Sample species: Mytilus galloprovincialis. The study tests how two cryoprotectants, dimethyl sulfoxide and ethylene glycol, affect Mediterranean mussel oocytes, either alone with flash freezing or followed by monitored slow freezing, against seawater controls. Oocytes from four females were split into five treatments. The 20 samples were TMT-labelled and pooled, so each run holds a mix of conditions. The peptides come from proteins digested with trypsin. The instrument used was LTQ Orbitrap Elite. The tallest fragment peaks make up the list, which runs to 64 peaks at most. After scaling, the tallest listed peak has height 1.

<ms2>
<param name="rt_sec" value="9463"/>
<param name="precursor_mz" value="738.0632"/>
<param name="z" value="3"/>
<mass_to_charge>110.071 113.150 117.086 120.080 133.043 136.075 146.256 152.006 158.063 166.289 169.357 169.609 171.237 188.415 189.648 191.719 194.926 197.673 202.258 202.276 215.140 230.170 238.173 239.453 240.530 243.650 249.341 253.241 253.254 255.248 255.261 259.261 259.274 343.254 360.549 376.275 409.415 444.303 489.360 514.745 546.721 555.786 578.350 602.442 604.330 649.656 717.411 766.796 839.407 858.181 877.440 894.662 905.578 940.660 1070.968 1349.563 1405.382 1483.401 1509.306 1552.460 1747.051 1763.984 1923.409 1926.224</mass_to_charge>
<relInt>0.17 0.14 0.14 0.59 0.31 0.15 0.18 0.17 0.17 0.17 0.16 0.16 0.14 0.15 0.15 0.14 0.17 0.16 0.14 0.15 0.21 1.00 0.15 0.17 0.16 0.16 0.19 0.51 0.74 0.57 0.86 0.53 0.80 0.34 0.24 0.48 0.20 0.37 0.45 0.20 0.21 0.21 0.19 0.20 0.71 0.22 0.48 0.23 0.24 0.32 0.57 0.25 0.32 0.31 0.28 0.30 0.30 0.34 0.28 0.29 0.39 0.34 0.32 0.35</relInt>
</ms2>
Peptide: (tmt)-ITC(cam)LC(cam)PSFADTDIIK(tmt)
Probability correct: 99%
Chemical formula: C92[13C]8H164N20[15N]2O29S2
Monoisotopic mass: 2211.1685 Da
Matched intensity: 28%
Source protein: 15-hydroxyprostaglandin dehydrogenase [NAD(+)] (MGAL_10B058730, A0A8B6GKX6)
Position in protein: 175-189
Taxon: Mytilus galloprovincialis
Neutral mass: 2211.168 Da
Residues the ladder does not order: P6-D12
What each peak is:
120.080  imm. F
133.043  imm. C(cam)
230.170  tag ion
343.254  b1
376.275  y1
444.303  b2
489.360  y2
602.442  y3
604.330  b3
717.411  b4
877.440  b5